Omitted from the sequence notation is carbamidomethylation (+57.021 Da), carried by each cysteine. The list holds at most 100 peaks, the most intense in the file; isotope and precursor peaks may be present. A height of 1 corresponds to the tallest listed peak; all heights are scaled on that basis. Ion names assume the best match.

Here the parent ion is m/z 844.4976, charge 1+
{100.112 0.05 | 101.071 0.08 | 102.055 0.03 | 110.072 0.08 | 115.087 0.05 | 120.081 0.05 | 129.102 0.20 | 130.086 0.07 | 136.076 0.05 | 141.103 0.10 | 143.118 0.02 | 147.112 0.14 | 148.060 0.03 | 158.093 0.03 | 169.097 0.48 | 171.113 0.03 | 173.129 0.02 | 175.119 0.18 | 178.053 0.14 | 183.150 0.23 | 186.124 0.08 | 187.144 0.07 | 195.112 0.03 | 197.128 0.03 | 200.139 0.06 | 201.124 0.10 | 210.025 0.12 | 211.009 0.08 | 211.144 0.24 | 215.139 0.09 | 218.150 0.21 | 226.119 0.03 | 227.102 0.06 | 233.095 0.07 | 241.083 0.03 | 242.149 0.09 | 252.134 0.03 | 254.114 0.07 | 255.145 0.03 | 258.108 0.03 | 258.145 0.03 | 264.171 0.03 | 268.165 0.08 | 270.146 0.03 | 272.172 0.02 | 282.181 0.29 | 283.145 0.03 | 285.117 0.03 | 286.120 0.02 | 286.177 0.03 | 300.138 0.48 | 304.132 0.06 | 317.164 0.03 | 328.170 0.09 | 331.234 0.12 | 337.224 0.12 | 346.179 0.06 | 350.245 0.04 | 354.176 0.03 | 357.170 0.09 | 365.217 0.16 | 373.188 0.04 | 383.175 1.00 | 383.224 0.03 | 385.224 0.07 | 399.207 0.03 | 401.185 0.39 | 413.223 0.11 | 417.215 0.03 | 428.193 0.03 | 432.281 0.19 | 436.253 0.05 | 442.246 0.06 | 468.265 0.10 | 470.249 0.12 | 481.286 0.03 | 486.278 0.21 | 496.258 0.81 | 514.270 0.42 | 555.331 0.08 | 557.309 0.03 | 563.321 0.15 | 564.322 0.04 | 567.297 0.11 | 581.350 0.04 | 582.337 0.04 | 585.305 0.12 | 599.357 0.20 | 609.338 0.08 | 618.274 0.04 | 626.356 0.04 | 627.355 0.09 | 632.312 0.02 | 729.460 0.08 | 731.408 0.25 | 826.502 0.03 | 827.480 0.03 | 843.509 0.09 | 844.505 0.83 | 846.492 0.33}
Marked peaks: 147.11 -> y1+ +K; 218.15 -> y2+ +A; 331.23 -> y3+ +I; 432.28 -> y4+ +T; 563.32 -> y5+ +M; 731.41 -> y7+ +PA; 211.14 -> b2+ +IP; 282.18 -> b3+ +A; 413.22 -> b4+ +M; 514.27 -> b5+ +T; 627.36 -> b6+ +I; 129.10 -> y1-H2O+; 200.14 -> y2-H2O+; 496.26 -> b5-H2O+; 609.34 -> b6-H2O+; 183.15 -> a2+; 385.22 -> a4+; 486.28 -> a5+; 599.36 -> a6+; 268.17 -> internal-TIA-H2O; 286.12 -> internal-AMT-H2O; 286.18 -> internal-TIA; 300.14 -> internal-PAM; 304.13 -> internal-AMT; 328.17 -> internal-MTI-H2O; 346.18 -> internal-MTI; 401.19 -> internal-PAMT; 417.22 -> internal-AMTI; 585.31 -> internal-PAMTIA; 564.32 -> y5+ iso1
Top candidate: IPAMTIAK (0.99)
Molecular formula: C38H69N9O10S
Mass error: +1.8 ppm
Intensity explained: 46%
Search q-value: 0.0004
Protein's organism: Mus musculus
Neutral mass: 843.490 Da
Residues whose order the peaks leave open: none

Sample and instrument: The sample is from Mus musculus. Proteolysis: trypsin. Spectra from Q Exactive HF.